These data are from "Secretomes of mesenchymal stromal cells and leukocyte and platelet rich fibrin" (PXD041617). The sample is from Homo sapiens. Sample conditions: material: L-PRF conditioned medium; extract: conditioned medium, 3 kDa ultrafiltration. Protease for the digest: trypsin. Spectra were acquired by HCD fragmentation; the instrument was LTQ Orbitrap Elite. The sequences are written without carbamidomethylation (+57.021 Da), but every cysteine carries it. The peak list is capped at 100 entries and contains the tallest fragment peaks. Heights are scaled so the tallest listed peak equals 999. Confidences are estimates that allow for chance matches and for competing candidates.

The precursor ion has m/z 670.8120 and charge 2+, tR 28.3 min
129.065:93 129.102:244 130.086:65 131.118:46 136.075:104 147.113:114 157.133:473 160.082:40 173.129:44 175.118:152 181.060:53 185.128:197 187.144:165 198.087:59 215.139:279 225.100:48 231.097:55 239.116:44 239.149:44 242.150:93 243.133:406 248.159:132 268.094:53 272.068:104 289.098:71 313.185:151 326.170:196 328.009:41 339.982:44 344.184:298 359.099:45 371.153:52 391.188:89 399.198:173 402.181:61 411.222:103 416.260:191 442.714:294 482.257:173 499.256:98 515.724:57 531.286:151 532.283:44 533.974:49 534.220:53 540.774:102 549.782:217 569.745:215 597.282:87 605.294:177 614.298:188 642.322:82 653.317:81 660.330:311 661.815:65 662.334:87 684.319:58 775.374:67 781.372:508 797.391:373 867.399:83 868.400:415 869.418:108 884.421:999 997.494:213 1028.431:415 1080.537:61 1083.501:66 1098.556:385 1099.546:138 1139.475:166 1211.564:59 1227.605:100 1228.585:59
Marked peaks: 781.372 -> y7; 157.133 -> a2; 1028.431 -> y9; 868.400 -> y8; 129.102 -> y1-H2O; 569.745 -> y10-H2O 2+; 185.128 -> b2; 482.257 -> y4; 1139.475 -> y10-NH3; 313.185 -> b3; 248.159 -> y2; 147.113 -> y1; 136.075 -> imm Y; 411.222 -> y3; 391.188 -> y7 2+; 597.282 -> y5; 130.086 -> y1-NH3; 402.181 -> internal LQC; 684.319 -> y6; 534.220 -> internal PSDAY; 371.153 -> internal PSDA
Likeliest peptide: ALQCSPSDAYTK
Reliability: 0.99
Calculated monoisotopic mass: 1339.6078 Da
Error: +1.2 ppm
Bond coverage: 10 of 11
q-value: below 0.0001
Source protein: Talin-1 (TLN1, Q9Y490)
Location: 1936-1947
Organism: Homo sapiens
Measured neutral mass: 1339.609 Da
Specificity: one end was not made by the enzyme
Residues whose order the peaks leave open: A1-L2